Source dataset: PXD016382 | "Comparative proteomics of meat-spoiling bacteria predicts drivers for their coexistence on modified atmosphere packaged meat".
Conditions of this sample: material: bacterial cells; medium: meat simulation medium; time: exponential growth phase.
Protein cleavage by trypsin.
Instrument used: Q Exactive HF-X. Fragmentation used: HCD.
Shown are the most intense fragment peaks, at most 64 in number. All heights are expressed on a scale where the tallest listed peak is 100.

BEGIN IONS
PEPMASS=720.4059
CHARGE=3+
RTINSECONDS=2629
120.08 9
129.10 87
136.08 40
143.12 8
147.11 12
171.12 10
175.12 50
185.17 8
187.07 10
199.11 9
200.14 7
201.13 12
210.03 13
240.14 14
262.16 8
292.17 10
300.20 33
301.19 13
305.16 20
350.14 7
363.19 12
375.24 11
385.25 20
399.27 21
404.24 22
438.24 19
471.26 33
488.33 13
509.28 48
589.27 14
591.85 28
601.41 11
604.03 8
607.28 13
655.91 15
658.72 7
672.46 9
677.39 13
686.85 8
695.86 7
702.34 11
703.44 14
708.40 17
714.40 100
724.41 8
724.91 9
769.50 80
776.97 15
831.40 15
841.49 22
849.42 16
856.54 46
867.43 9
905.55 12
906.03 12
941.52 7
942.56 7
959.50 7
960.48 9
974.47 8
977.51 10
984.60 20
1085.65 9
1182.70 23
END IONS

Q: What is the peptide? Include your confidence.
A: EGYKELEKPTQSPALILSR, probability 99%

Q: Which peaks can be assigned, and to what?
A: 175.12 y1, 262.16 y2, 375.24 y3, 488.33 y4, 601.41 y5, 672.46 y6, 769.50 y7, 385.25 y7 2+, 856.54 y8, 984.60 y9, 1085.65 y10, 1182.70 y11, 591.85 y11 2+, 655.91 y12 2+, 776.97 y14 2+, 841.49 y15 2+, 905.55 y16 2+, 604.03 y16 3+, 677.39 y18 3+, 187.07 b2, 350.14 b3, 607.28 b5, 849.42 b7, 977.51 b8, 695.86 b12 2+, 589.27 b5-H2O, 831.40 b7-H2O, 959.50 b8-H2O, 960.48 b8-NH3, 686.85 b12-H2O 2+, 714.40 p-H2O 3+, 171.12 internal PT-CO, 199.11 internal PT, 201.13 internal LS, 292.17 internal YK, 136.08 immonium Y